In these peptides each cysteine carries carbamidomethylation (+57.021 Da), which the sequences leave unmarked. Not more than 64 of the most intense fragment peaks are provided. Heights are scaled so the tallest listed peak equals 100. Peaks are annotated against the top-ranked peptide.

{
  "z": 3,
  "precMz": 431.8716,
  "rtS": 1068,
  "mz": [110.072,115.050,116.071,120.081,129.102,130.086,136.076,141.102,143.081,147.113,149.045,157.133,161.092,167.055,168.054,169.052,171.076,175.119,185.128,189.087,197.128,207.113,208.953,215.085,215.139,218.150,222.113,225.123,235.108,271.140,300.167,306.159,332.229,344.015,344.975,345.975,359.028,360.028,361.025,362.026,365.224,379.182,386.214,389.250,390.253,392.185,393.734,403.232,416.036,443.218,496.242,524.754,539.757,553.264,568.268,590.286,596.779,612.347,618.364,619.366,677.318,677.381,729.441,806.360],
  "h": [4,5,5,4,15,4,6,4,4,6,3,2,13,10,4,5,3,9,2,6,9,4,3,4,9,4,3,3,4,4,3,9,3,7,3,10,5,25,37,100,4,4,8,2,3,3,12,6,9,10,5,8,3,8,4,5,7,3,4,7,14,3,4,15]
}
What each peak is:
y6 806.36
y5 677.32
a2 161.09
y3 443.22
y1 175.12
y2 306.16
y8^2+ 553.26
y7^2+ 524.75
y9^2+ 596.78
b2 189.09
y4 590.29
immonium H 110.07
immonium F 120.08
y3^2+ 222.11
b2-H2O 171.08
Assignment: TSGK[GG]ESFHMR
Certainty: high, 99%
Elemental formula: C53H84N18O18S
Precursor mass error: -0.2 ppm
Backbone bonds with an ion: 9 of 9
Protein: 60s ribosomal protein l10 (A0A0F7SYR7)
Order taken from the database: none

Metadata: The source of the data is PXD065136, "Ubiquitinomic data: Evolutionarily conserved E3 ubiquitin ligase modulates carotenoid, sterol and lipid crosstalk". Derived from Phaffia rhodozyma. Sample conditions: strain: CBS 6938; genotype: wild type; material: cells; time: 12 h culture; extract: K-ε-GG ubiquitin remnant peptide enrichment. The sample was digested using trypsin. Instrument: Q Exactive HF-X (fragmentation by HCD).